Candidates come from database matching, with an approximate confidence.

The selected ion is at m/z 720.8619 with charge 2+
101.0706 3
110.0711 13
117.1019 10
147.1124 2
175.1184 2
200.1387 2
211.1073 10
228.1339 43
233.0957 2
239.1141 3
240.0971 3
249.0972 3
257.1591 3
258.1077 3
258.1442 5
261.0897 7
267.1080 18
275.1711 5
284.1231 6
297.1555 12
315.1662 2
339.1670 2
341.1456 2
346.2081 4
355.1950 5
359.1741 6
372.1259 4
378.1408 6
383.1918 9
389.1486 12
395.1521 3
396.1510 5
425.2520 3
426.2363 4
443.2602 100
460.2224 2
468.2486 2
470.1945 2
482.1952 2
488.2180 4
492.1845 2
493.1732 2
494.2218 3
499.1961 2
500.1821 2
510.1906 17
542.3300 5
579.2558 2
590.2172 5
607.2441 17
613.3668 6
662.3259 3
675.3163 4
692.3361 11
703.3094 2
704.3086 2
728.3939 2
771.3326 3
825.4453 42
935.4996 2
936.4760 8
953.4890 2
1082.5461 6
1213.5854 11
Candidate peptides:
#1 VQMEQPDAVPAQK 0.99
Modified residues: none | Molecular formula: C61H101N17O21S | Explained intensity: 68% | Bonds covered: 11 of 12 | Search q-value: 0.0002 | Observed mass: 1439.709 Da | Residues whose order the peaks leave open: V1-Q2
Ion assignments: y1 at 147.11; y2 at 275.17; y3 at 346.21; y4 at 443.26; y5 at 542.33; y6 at 613.37; y7 at 728.39; y8 at 825.45; y10 at 1082.55; y11 at 1213.59; b2 at 228.13; b3 at 359.17; b4 at 488.22; y2-H2O at 257.16; y2-NH3 at 258.14; y4-H2O at 425.25; y4-NH3 at 426.24; y9-H2O at 935.50; y9-NH3 at 936.48; y9-H2O^2 at 468.25; y12-H2O^2 at 662.33; b2-NH3 at 211.11; a2 at 200.14; a4 at 460.22; int. ME-CO at 233.10; int. EQ-H2O at 240.10; int. EQ at 258.11; int. ME at 261.09; int. PDA at 284.12; int. PAQ at 297.16; int. QPD at 341.15; int. PDAV at 383.19; int. QME at 389.15; immonium Q at 101.07

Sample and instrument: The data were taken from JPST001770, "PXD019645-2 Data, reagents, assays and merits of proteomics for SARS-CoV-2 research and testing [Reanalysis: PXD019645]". Digestion enzyme: trypsin. Analysis was carried out on Orbitrap Fusion Lumos.